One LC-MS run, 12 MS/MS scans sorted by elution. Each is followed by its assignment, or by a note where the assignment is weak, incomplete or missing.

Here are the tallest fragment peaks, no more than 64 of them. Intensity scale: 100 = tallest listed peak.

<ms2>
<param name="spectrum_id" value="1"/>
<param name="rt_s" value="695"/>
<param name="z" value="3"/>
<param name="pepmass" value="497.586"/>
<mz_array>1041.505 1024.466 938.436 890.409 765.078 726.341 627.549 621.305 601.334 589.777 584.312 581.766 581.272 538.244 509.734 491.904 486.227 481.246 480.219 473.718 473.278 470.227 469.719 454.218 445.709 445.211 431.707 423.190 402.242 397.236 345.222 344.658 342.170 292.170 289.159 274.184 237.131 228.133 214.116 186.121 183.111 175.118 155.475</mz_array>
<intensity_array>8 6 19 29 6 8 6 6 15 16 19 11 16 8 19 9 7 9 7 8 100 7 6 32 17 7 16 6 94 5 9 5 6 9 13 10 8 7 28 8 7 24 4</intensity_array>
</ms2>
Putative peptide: VNVHGGGET[-18.0106]GQAGAVR
Probability: 60%
Other possibilities: VNVHGGGE[-18.0106]TGQAGAVR (30%)
Too few site-determining ions to place the modification firmly.
Labelled peaks (first sequence): [(175.118, "y1 +R"), (274.184, "y2 +V"), (345.222, "y3 +A"), (402.242, "y4 +G"), (473.278, "y5 +A"), (601.334, "y6 +Q"), (1041.505, "y12"), (589.777, "y13++ +H"), (214.116, "b2 +VN"), (621.305, "b7"), (890.409, "b10 +ET[-18.0106]G"), (445.709, "b10++"), (509.734, "b11++ +Q"), (584.312, "y6-NH3"), (1024.466, "y12-NH3"), (581.272, "y13-NH3++"), (186.121, "a2"), (491.904, "parent-NH3+++"), (228.133, "GAV internal"), (237.131, "VH internal")]

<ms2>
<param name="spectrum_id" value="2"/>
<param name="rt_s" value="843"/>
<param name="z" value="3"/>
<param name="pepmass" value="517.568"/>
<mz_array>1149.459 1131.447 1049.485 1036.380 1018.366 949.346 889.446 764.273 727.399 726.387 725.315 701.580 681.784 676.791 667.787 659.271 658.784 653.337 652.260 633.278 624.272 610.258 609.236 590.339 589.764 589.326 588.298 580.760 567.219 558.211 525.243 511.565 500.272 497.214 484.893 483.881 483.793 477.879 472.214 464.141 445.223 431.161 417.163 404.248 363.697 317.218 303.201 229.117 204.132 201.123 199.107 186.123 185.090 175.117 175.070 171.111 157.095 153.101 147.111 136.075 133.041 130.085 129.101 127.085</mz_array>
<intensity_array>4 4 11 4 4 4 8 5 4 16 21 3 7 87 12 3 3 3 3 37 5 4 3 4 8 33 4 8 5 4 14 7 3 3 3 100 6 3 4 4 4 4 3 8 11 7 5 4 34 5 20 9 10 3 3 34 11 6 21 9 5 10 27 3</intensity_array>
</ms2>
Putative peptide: TPSSEC[+57.0215]YHGQSLGK
Probability: 99%
Labelled peaks: [(147.111, "y1 +K"), (204.132, "y2 +G"), (317.218, "y3 +L"), (404.248, "y4 +S"), (589.326, "y6 +GQ"), (726.387, "y7 +H"), (363.697, "y7++"), (889.446, "y8 +Y"), (445.223, "y8++"), (1049.485, "y9 +C[+57.0215]"), (525.243, "y9++"), (589.764, "y10++ +E"), (633.278, "y11++ +S"), (676.791, "y12++ +S"), (725.315, "y13++ +P"), (483.881, "y13+++"), (199.107, "b2 +TP"), (129.101, "y1-H2O"), (130.085, "y1-NH3"), (186.123, "y2-H2O"), (580.760, "y10-H2O++"), (624.272, "y11-H2O++"), (667.787, "y12-H2O++"), (609.236, "b11-NH3++"), (171.111, "a2"), (511.565, "parent-H2O+++"), (157.095, "PS-CO internal"), (175.070, "SS internal"), (185.090, "PS internal"), (201.123, "SL internal"), (464.141, "SSEC[+57.0215] internal"), (133.041, "immonium C(cam)"), (136.075, "immonium Y")]

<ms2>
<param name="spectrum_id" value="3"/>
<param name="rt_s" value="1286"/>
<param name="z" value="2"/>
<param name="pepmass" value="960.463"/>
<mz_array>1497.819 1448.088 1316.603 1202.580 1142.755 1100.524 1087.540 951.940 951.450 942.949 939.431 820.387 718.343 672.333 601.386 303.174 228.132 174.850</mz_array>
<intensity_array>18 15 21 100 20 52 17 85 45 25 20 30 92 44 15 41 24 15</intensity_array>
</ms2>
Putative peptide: AVGYGESRPVADNATEAGR
Probability: 90%
Labelled peaks: [(303.174, "y3 +AGR"), (718.343, "y7"), (1100.524, "y11"), (672.333, "y13++ +SR"), (228.132, "b3 +AVG"), (820.387, "b8"), (1087.540, "b11 +PVA"), (1202.580, "b12 +D"), (1316.603, "b13 +N"), (951.450, "parent-H2O++"), (951.940, "parent-NH3++")]

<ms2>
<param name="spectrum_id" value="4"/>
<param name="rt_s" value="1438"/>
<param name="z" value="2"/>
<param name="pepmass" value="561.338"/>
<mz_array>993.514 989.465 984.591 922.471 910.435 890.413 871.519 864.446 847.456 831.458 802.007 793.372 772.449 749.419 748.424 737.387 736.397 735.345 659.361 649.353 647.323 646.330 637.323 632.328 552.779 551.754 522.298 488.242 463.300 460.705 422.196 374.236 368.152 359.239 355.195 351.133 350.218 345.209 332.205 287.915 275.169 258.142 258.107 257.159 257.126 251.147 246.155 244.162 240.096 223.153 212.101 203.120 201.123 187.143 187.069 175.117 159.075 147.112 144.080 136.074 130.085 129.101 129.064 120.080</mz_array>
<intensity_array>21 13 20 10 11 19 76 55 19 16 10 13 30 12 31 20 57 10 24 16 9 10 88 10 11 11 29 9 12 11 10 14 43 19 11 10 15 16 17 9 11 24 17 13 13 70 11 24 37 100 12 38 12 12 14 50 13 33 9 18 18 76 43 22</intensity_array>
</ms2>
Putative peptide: HLVIGEVVQK
Probability: 50%
Other possibilities: HIVIGEVVQK (50%)
Mass alone cannot separate the I and L versions.
Labelled peaks (first sequence): [(147.112, "y1 +K"), (275.169, "y2 +Q"), (374.236, "y3 +V"), (659.361, "y6 +GEV"), (772.449, "y7 +I"), (871.519, "y8 +V"), (984.591, "y9 +L"), (251.147, "b2 +HL"), (350.218, "b3 +V"), (463.300, "b4 +I"), (649.353, "b6 +GE"), (748.424, "b7 +V"), (129.101, "y1-H2O"), (130.085, "y1-NH3"), (257.159, "y2-H2O"), (258.142, "y2-NH3"), (332.205, "b3-H2O"), (223.153, "a2")]

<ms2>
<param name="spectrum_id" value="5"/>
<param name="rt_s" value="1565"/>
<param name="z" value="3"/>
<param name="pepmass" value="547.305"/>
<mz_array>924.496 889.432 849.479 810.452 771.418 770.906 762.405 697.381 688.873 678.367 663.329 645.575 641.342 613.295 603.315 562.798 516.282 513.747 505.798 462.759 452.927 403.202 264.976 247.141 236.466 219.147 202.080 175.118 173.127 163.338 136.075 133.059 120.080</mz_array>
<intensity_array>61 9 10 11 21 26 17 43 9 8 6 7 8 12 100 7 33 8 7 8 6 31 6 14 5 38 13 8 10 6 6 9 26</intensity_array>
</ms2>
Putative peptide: VFLRPGT[-18.0106]GNISINNR
Probability: 80%
Labelled peaks: [(175.118, "y1 +R"), (403.202, "y3 +NN"), (516.282, "y4 +I"), (603.315, "y5 +S"), (562.798, "y11++"), (697.381, "y13++ +LR"), (770.906, "y14++ +F"), (247.141, "b2 +VF"), (810.452, "b8"), (924.496, "b9 +N"), (462.759, "b9++"), (688.873, "y13-NH3++"), (762.405, "y14-NH3++"), (219.147, "a2"), (120.080, "immonium F")]

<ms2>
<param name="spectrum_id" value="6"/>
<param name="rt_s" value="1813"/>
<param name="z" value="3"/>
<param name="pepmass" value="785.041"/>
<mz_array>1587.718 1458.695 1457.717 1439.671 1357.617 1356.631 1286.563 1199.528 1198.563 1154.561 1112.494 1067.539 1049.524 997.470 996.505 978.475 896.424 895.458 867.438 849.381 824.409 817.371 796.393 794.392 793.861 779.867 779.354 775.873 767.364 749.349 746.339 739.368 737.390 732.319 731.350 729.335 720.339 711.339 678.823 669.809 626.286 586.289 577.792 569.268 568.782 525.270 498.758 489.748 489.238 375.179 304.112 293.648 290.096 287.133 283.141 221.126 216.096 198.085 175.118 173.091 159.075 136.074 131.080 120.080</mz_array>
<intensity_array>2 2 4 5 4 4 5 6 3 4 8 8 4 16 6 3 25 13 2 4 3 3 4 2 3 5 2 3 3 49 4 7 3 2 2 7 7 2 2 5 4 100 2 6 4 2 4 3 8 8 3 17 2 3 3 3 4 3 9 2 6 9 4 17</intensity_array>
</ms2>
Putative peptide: not identified

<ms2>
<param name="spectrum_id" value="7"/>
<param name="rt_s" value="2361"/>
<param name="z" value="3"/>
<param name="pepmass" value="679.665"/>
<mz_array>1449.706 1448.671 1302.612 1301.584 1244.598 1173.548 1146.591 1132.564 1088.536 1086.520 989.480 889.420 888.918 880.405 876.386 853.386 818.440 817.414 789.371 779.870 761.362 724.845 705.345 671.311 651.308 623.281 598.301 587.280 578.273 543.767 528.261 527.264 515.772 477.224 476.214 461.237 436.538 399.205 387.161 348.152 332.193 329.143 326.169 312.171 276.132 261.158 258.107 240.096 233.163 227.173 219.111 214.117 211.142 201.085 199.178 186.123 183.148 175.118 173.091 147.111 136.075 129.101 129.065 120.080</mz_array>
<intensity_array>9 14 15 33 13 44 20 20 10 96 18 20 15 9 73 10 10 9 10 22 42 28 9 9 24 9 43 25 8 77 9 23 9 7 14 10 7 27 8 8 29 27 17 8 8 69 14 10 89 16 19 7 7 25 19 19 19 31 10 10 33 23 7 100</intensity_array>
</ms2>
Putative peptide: not identified

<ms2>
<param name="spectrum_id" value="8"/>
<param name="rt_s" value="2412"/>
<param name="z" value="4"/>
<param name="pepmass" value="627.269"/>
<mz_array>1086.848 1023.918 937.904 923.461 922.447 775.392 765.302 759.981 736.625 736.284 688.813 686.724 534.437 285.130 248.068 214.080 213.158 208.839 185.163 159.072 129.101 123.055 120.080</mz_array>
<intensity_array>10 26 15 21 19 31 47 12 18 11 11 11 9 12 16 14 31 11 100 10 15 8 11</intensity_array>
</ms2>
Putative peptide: VISC[+57.0215]GN[+0.9840]GGSHC[+57.0215]DAMHFAEELTGR
Probability: 85%
Labelled peaks: [(775.392, "y7"), (922.447, "y8 +F"), (688.813, "y12++"), (937.904, "y17++"), (1023.918, "y19++ +GN[+0.9840]"), (736.284, "y20+++ +C[+57.0215]"), (765.302, "y21+++ +S"), (213.158, "b2 +VI"), (185.163, "a2"), (248.068, "SC[+57.0215] internal"), (285.130, "HF internal"), (120.080, "immonium F"), (736.625, "y20+++ M+1")]

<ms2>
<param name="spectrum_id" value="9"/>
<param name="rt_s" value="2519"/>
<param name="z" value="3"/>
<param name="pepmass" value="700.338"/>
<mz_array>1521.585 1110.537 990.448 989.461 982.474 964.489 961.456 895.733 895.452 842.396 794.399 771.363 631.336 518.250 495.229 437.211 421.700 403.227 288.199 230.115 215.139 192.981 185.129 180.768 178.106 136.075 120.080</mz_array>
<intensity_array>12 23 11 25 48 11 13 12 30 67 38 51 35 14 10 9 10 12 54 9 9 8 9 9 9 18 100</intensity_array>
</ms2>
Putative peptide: ERAD[+14.0157]LGDAFQSTYIDDLR
Probability: 30%
Other possibilities: ERADLGD[+14.0157]AFQSTYIDDLR (30%); E[+14.0157]RADLGDAFQSTYIDDLR (15%); ER[+14.0157]ADLGDAFQSTYIDDLR (15%)
Too few site-determining ions to place the modification firmly.
Labelled peaks (first sequence): [(288.199, "y2 +LR"), (403.227, "y3 +D"), (518.250, "y4 +D"), (631.336, "y5 +I"), (794.399, "y6 +Y"), (895.452, "y7 +T"), (982.474, "y8 +S"), (1110.537, "y9 +Q"), (771.363, "b7"), (842.396, "b8 +A"), (421.700, "b8++"), (989.461, "b9 +F"), (495.229, "b9++"), (120.080, "immonium F"), (136.075, "immonium Y")]

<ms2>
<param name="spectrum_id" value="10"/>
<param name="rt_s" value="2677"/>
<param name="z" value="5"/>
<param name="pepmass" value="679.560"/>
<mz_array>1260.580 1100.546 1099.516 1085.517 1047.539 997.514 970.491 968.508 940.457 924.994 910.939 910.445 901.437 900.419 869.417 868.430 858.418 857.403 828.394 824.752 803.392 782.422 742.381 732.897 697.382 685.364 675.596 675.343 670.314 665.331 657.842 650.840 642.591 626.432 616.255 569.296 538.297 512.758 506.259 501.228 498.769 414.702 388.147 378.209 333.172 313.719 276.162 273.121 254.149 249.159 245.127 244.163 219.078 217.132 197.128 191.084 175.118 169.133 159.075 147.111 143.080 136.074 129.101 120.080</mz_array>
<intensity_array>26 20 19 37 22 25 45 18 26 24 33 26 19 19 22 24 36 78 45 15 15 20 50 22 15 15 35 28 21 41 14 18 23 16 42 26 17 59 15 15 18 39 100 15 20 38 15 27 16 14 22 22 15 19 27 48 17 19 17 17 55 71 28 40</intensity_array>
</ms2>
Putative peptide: RLEEHYPVLYTGSN[+0.9840]GLVAHEC[+57.0215]ILDLRPLK
Probability: 85%
Labelled peaks: [(147.111, "y1 +K"), (626.432, "y5"), (313.719, "y5++"), (697.382, "y11++"), (732.897, "y12++ +A"), (782.422, "y13++ +V"), (924.994, "y16++ +N[+0.9840]GL"), (968.508, "y17++ +S"), (1047.539, "y19++ +TG"), (665.331, "b5"), (333.172, "b5++"), (828.394, "b6 +Y"), (414.702, "b6++"), (512.758, "b8++ +PV"), (569.296, "b9++ +L"), (650.840, "b10++ +Y"), (129.101, "y1-H2O"), (136.074, "immonium Y")]

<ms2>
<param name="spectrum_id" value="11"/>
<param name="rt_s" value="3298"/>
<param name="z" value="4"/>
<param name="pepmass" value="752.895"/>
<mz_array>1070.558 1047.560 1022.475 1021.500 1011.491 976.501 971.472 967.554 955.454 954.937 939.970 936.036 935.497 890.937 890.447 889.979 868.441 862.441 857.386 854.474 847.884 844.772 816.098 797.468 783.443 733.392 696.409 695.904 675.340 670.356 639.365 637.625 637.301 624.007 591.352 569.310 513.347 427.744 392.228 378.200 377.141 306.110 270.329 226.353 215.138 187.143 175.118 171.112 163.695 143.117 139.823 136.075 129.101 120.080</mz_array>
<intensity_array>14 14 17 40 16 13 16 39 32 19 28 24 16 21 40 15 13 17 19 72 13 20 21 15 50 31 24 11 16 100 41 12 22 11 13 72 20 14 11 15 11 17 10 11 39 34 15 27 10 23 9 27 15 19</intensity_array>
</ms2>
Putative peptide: VASM[+15.9949]ASGGMDTLPHNGAVITLLAITGLSHR via the M+2 peak
Probability: 45%
Other possibilities: VASMASGGM[+15.9949]DTLPHNGAVITLLAITGLSHR via the M+2 peak (30%); VASM[+15.9949]ASGGMDTLPHN[+0.9840]GAVITLLAITGLSHR via the M+1 peak (15%)
Labelled peaks (first sequence): [(175.118, "y1 +R"), (569.310, "y5"), (670.356, "y6 +T"), (783.443, "y7 +I"), (392.228, "y7++"), (854.474, "y8 +A"), (427.744, "y8++"), (967.554, "y9 +L"), (591.352, "y11++ +TL"), (171.112, "b2 +VA"), (847.884, "b18-H2O++"), (954.937, "b20-H2O++"), (955.454, "b20-NH3++"), (1011.491, "b21-H2O++"), (143.117, "a2"), (187.143, "TL-CO internal"), (215.138, "TL internal"), (306.110, "ASM[+15.9949] internal")]

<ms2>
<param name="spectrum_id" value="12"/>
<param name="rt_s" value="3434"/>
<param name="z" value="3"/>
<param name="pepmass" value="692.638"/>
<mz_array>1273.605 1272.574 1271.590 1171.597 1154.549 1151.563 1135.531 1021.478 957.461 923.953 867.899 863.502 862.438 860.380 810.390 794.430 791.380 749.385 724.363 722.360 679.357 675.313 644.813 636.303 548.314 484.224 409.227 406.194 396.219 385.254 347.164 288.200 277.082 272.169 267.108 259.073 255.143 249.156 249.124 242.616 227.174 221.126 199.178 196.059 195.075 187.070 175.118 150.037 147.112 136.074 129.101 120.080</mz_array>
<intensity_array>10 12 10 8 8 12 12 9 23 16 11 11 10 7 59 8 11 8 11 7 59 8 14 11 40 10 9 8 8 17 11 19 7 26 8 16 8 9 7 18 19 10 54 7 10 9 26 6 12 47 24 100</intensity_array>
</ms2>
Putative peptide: EM[+15.9949]YGQFENTFMMYLPR via the M+3 peak
Probability: 98%
Labelled peaks: [(175.118, "y1 +R"), (272.169, "y2 +P"), (385.254, "y3 +L"), (548.314, "y4 +Y"), (679.357, "y5 +M"), (810.390, "y6 +M"), (957.461, "y7 +F"), (277.082, "b2 +EM[+15.9949]"), (255.143, "y2-NH3"), (1154.549, "y9-H2O"), (259.073, "b2-H2O"), (120.080, "immonium F"), (136.074, "immonium Y")]

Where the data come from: Digestion enzyme: trypsin. Measured on Orbitrap Exploris 480 (HCD).